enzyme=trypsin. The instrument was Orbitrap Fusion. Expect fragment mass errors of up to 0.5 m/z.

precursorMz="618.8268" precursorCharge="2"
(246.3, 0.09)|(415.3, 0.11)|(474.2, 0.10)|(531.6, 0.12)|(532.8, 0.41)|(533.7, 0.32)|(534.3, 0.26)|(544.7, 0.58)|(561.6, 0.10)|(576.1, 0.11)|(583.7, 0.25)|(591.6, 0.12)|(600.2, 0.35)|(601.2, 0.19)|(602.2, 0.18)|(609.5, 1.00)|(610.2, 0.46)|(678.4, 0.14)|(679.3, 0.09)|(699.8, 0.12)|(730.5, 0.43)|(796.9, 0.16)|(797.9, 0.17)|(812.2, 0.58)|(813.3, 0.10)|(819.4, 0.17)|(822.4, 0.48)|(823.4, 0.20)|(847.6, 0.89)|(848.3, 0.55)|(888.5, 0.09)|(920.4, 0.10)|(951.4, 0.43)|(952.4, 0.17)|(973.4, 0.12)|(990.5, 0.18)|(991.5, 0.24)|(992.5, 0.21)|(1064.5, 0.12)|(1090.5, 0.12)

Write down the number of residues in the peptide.
Its length is 12 residues.

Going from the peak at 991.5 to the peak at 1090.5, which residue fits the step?
A residue mass of 99.1, that of valine (V), matches the observed gap of 99.0.

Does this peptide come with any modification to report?
No, none.

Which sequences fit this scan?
{"ATIEGSGFDIVK": "very high"}

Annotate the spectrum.
246.3 -> y2 | 474.2 -> y4 | 678.4 -> y6 | 822.4 -> y8 | 951.4 -> y9 | 1064.5 -> y10 | 532.8 -> y10 2+ | 415.3 -> b4 | 991.5 -> b10 | 1090.5 -> b11 | 973.4 -> b10-H2O | 609.5 -> precursor-H2O 2+ | 823.4 -> y8 iso1 | 952.4 -> y9 iso1

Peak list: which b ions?
b4, b10 and b11.

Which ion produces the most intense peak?
m/z 609.5 is identified as precursor-H2O 2+, representing the whole peptide after loss of water.

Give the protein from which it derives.
Nucleoside diphosphate kinase-like domain-containing protein (KP509_02G099800, A0A8T2VH26), residues 56 to 67.

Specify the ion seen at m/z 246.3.
For m/z 246.3, the assignment is y2: the last 2 residues (VK), charge 1+.